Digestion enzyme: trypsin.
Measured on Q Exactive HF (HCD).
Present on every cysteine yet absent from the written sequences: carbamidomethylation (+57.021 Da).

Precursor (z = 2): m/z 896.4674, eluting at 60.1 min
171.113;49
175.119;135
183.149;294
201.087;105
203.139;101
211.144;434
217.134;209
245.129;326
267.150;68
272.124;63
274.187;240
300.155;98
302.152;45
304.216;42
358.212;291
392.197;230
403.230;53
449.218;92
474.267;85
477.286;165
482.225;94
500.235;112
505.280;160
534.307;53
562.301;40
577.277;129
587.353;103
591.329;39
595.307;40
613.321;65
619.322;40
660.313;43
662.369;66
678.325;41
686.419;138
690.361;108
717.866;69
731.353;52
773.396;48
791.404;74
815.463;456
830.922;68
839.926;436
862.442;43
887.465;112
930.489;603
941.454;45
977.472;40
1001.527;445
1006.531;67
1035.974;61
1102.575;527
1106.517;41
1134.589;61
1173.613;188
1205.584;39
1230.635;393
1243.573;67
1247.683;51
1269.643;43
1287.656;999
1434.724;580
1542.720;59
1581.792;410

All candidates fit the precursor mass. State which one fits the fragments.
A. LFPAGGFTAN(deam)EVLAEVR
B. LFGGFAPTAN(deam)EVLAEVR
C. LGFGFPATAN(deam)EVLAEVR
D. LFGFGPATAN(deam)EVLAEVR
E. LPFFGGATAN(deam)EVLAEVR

E.

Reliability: confident, 99%
Fragment ions: 175.119 [y1], 183.149 [a2], 201.087 [internal AE], 211.144 [b2], 217.134 [internal PF-CO], 245.129 [internal PF], 274.187 [y2], 300.155 [internal AEV], 358.212 [b3], 392.197 [internal PFF], 403.230 [y3], 449.218 [internal PFFG], 474.267 [y4], 477.286 [a4], 505.280 [b4], 534.307 [a5], 562.301 [b5], 577.277 [internal PFFGGA], 587.353 [y5], 591.329 [a6], 619.322 [b6], 662.369 [a7], 686.419 [y6], 690.361 [b7], 717.866 [y14 2+], 773.396 [b8-H2O], 791.404 [b8], 815.463 [y7], 830.922 [y16-H2O 2+], 839.926 [y16 2+], 862.442 [b9], 887.465 [prec-H2O 2+], 930.489 [y8], 977.472 [b10], 1001.527 [y9], 1102.575 [y10], 1106.517 [b11], 1173.613 [y11], 1205.584 [b12], 1230.635 [y12], 1269.643 [y13-H2O], 1287.656 [y13], 1434.724 [y14], 1581.792 [y15]